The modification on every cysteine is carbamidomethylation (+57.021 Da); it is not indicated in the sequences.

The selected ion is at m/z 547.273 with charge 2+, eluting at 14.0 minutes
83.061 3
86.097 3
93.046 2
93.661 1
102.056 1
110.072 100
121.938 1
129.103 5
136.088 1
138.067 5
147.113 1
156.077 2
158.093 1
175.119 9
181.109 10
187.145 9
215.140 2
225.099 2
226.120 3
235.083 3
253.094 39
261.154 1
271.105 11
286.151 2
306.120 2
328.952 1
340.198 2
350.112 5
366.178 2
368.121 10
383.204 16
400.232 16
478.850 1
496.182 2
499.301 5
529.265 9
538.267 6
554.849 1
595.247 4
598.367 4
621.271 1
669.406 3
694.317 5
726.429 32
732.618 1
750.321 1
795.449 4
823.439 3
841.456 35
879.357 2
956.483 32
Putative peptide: HDN(deam)GAVVPQR (0.99)
Elemental formula: C45H72N16O16
Calculated mass: 1092.5312 Da
Backbone bonds with an ion: 8 of 9
Organism: Gibberella zeae
Neutral mass: 1092.531 Da
Order taken from the database: P8-Q9
Explained peaks: 110.072 is imm H, 253.094 is b2, 841.456 is y8, 726.429 is y7, 956.483 is y9, 400.232 is y3, 383.204 is y3-NH3, 368.121 is b3, 175.119 is y1, 538.267 is precursor-H2O^2, 499.301 is y4, 350.112 is b3-H2O, 694.317 is b7, 598.367 is y5, 595.247 is b6, 235.083 is b2-H2O, 226.120 is int. PQ, 669.406 is y6, 225.099 is a2, 496.182 is b5, 286.151 is y2-NH3, 158.093 is y1-NH3

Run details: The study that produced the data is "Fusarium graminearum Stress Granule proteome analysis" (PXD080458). Sample source (organism): Fusarium graminearum. The sample: extract: stress granule-enriched fraction. Enzyme: trypsin. MS instrument: Q Exactive.